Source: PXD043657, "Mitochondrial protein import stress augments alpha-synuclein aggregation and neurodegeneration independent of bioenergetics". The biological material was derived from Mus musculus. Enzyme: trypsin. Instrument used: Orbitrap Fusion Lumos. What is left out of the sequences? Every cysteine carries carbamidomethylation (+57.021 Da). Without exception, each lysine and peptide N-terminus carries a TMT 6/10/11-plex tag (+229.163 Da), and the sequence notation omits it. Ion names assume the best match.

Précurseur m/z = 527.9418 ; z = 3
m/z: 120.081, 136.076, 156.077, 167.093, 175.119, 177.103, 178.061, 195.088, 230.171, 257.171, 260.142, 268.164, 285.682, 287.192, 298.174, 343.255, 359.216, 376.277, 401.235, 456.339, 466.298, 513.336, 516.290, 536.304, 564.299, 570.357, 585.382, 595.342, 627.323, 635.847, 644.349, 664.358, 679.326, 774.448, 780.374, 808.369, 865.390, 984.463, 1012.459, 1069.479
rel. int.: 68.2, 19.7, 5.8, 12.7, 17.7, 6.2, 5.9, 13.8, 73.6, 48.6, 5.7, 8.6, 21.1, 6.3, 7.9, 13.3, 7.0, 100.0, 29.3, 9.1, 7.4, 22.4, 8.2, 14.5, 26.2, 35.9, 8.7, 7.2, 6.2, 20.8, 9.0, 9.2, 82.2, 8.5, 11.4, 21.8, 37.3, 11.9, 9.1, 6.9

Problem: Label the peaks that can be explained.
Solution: 120.081 = imm. F, 136.076 = imm. Y, 167.093 = GH-CO internal, 195.088 = GH internal, 230.171 = tag ion, 257.171 = y2++, 285.682 = y3++, 287.192 = b1+, 359.216 = y4++, 376.277 = y1+, 401.235 = b2+, 513.336 = y2+, 536.304 = a3+, 564.299 = b3+, 570.357 = y3+, 679.326 = b4+, 774.448 = y5+, 780.374 = a5+, 808.369 = b5+, 865.390 = b6+, 984.463 = a7+, 1012.459 = b7+, 1069.479 = b8+

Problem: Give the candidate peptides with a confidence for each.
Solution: GNYDEGFGHK
Est. probability: 0.99

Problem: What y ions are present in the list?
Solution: y1, y2, y3, y4 and y5.